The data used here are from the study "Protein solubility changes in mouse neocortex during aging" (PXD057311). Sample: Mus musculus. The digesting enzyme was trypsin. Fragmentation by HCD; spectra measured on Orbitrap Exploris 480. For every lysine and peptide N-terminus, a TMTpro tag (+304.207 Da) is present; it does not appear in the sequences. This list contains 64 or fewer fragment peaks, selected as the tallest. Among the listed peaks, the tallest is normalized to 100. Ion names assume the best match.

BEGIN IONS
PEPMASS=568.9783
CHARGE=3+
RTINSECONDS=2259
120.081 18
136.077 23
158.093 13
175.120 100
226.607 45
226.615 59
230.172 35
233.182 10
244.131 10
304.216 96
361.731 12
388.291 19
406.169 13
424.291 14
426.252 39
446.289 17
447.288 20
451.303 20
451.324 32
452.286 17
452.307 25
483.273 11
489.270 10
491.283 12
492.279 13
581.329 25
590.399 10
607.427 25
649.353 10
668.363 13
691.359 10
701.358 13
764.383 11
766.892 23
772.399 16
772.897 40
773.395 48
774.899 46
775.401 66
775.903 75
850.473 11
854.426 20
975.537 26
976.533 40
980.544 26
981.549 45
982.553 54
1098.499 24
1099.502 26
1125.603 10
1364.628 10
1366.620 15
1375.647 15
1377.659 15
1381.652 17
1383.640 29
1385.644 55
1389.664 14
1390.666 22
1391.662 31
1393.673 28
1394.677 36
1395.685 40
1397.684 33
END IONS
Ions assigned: 175.120 [y1 +R] | 607.427 [y2 +K] | 304.216 [y2 2+] | 361.731 [y3 2+ +D] | 426.252 [y4 2+ +E] | 452.286 [b1 +F] | 581.329 [b2 +E] | 668.363 [b3 +S] | 854.426 [b5 +AD] | 1098.499 [b7 +ED] | 158.093 [y1-NH3] | 590.399 [y2-NH3] | 424.291 [a1] | 120.081 [immonium F] | 1099.502 [b7 13C]
Ranking: {"FESADEDKR": "high, 99%"}
Formula: C61[13C]14H119N15[15N]4O25 | Calculated mass: 1703.8976 Da | Mass error: +9.1 ppm | Cleavages seen: 7 of 8 | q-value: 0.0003 | Order taken from the database: A4-D5